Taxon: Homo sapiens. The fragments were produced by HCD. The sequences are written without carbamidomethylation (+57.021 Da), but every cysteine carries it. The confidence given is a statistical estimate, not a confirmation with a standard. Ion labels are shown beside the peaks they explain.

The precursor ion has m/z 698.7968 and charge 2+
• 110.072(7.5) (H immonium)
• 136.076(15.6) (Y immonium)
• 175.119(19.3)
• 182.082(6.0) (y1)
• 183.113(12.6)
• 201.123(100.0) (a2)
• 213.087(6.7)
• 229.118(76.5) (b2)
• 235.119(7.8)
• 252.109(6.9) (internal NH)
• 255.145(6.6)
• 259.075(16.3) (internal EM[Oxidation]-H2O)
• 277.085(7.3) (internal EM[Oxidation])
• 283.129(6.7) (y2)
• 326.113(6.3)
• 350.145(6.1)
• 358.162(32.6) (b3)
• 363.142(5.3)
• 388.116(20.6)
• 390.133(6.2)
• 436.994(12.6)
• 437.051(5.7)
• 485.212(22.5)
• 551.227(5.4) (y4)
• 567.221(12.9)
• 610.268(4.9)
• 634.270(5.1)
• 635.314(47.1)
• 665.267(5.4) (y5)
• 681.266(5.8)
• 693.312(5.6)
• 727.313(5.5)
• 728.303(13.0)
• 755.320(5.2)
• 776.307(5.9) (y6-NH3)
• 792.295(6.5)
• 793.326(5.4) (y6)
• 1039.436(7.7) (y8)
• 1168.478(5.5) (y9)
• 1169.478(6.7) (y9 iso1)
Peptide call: VEEM[Oxidation]VQNHMTY, probability 75% or VEEMVQNHM[Oxidation]TY, probability 20%
The site of the modification is ambiguous.
Organism: Homo sapiens